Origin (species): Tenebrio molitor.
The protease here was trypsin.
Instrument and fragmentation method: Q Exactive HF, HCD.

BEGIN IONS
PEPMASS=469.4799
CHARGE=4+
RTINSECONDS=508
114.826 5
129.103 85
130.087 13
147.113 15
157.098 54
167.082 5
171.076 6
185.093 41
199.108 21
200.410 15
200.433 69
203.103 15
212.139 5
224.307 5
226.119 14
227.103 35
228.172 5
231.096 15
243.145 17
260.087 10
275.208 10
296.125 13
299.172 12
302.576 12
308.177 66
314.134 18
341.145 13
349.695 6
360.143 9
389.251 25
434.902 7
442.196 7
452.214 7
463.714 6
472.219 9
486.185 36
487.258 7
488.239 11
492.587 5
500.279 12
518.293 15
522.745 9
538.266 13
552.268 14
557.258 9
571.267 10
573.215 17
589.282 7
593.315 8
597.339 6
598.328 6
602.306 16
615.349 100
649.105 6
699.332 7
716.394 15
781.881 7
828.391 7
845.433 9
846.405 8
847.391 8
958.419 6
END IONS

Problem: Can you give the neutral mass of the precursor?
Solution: The m/z less the proton mass (1.00728), all multiplied by 4, is 1873.890 Da.

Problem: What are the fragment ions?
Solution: y(1) 147.113, y(2) 275.208, y(3) 389.251, y(4) 518.293, y(5) 615.349, y(5) 2+ 308.177, y(6) 716.394, y(7) 845.433, y(9) 2+ 538.266, y(11) 3+ 434.902, b(2) 185.093, b(3) 314.134, b(6) 573.215, y(1)-H2O 129.103, y(1)-NH3 130.087, y(4)-H2O 500.279, y(5)-H2O 597.339, y(5)-H2O 2+ 299.172, y(6)-H2O 2+ 349.695, y(10)-H2O 2+ 593.315, b(2)-H2O 167.082, b(3)-H2O 296.125, a(2) 157.098, internal TP 199.108, internal TE-CO 203.103, internal PE 227.103, internal VK 228.172, internal TE 231.096, internal NK 243.145, internal SGD 260.087, internal PEN 341.145, internal TEE 360.143, internal TPEN 442.196, internal PESGD 486.185

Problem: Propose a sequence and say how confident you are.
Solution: SPESGDVKTEETPENKK
Estimated confidence: 99%

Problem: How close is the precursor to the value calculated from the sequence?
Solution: Since the calculated m/z is 469.4799, the error works out to 0.0 ppm.

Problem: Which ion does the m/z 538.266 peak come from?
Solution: m/z 538.266 is y(9) 2+: the last 9 residues (TEETPENKK), charge 2+.

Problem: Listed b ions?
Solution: b2, b3 and b6.